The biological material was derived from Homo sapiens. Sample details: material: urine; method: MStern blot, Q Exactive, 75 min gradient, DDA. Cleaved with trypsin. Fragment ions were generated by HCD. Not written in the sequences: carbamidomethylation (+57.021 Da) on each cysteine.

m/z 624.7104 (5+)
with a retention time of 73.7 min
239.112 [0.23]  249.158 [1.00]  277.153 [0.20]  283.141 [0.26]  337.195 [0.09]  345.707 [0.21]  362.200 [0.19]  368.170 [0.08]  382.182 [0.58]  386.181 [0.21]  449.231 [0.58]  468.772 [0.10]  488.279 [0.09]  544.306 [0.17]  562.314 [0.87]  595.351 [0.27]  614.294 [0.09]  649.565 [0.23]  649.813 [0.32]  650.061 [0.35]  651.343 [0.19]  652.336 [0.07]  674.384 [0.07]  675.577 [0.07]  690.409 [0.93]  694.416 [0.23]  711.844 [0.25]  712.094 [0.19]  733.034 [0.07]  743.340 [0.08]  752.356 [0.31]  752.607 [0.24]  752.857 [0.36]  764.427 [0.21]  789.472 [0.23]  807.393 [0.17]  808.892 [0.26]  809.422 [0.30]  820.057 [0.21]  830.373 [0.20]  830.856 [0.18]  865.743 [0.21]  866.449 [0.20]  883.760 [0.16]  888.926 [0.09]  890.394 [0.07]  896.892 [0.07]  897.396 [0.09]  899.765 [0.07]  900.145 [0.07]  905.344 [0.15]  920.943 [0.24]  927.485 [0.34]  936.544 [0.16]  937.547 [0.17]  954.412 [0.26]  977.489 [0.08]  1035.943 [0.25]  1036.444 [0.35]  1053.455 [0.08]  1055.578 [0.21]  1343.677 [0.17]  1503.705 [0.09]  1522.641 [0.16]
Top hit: LYFTHFDLELSHLCEYDFVKLSSGAK
Probability: 98%
Calculated monoisotopic mass: 3118.5110 Da
Matched intensity: 52%
Precursor neutral mass: 3118.516 Da
Annotation: internal TH (239.112), a2+ (249.158), b2+ (277.153), y7-NH3++ (337.195), y7++ (345.707), y4+ (362.200), internal FTH-H2O (368.170), internal FTH (386.181), y5+ (449.231), y9++ (468.772), y6-H2O+ (544.306), y6+ (562.314), y16+++ (614.294), y7+ (690.409), b12-H2O++ (743.340), b12++ (752.356), b12++ M+1 (752.857), y8+ (789.472), y14++ (808.892), y21+++ (820.057), y22+++ (865.743), b14++ (888.926), y16++ (920.943), y9+ (936.544), y9+ M+1 (937.547), y17++ (977.489), y12+ (1343.677), b12+ (1503.705)